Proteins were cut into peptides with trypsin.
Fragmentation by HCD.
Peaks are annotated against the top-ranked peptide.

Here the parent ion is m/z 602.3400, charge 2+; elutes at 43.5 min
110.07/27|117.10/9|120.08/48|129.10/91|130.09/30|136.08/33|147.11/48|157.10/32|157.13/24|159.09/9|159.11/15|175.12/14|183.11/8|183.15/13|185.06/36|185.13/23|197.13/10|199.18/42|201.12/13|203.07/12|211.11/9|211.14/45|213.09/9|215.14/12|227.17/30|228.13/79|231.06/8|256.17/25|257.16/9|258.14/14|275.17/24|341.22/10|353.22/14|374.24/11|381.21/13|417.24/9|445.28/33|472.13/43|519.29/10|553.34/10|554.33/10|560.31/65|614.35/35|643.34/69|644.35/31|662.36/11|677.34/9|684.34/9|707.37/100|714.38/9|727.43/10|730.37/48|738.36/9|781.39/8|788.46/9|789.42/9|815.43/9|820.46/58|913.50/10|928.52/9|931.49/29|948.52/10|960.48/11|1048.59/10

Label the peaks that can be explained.
  147.11 y1 +K
  275.17 y2 +Q
  374.24 y3 +V
  445.28 y4 +A
  560.31 y5 +N[+0.9840]
  707.37 y6 +F
  820.46 y7 +L
  948.52 y8 +Q
  157.10 b2 +GV
  256.17 b3 +V
  130.09 y1-NH3
  257.16 y2-H2O
  258.14 y2-NH3
  931.49 y8-NH3
  129.10 a2
  228.13 VQ internal
  120.08 imm F

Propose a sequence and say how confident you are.
GVVQLFN[+0.9840]AVQK
Reliability: 99%